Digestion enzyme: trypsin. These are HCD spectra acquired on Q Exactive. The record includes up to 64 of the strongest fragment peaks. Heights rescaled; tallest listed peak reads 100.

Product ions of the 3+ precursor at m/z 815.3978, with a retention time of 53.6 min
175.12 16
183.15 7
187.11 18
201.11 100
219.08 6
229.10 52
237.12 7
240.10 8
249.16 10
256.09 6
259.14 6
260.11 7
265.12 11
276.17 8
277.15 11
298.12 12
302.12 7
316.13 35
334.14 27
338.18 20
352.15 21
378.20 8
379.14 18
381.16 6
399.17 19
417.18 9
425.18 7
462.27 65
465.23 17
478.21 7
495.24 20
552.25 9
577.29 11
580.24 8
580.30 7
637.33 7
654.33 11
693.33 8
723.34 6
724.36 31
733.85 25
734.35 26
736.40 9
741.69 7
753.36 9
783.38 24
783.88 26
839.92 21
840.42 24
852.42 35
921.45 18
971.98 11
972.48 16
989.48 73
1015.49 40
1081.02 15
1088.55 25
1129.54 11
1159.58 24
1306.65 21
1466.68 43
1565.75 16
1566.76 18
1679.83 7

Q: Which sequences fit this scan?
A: {"SVPMSTYLVC[Carbamidomethyl]FAVHQFDSVTR": "secure"}

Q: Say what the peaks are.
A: [(201.11, "internal PM-CO"), (989.48, "y8+"), (462.27, "y4+"), (229.10, "internal PM"), (1466.68, "y12+"), (1015.49, "y17++"), (852.42, "y7+"), (316.13, "internal PMS"), (724.36, "y6+"), (334.14, "internal STY-H2O"), (734.35, "y12++ 13C"), (783.88, "y13++ 13C"), (1088.55, "y9+"), (733.85, "y12++"), (1159.58, "y10+"), (783.38, "y13++"), (840.42, "y14++ 13C"), (1306.65, "y11+"), (839.92, "y14++"), (352.15, "internal STY"), (495.24, "y8++"), (1566.76, "y13+ 13C"), (379.14, "internal C[Carbamidomethyl]FA"), (187.11, "b2+"), (921.45, "y15++"), (465.23, "internal STYL"), (175.12, "y1+"), (972.48, "y16++ 13C"), (1565.75, "y13+"), (1081.02, "y18++"), (298.12, "internal PMS-H2O"), (577.29, "y5+"), (1129.54, "y19++"), (265.12, "internal TY"), (971.98, "y16++"), (277.15, "internal YL"), (249.16, "internal YL-CO"), (753.36, "y19+++"), (417.18, "internal PMST"), (276.17, "y2+"), (580.24, "internal PMSTY"), (378.20, "internal TYL"), (693.33, "internal PMSTYL"), (478.21, "internal VC[Carbamidomethyl]FA"), (237.12, "internal TY-CO"), (580.30, "y10++"), (260.11, "internal VC[Carbamidomethyl]"), (259.14, "y2-NH3+"), (219.08, "internal MS")]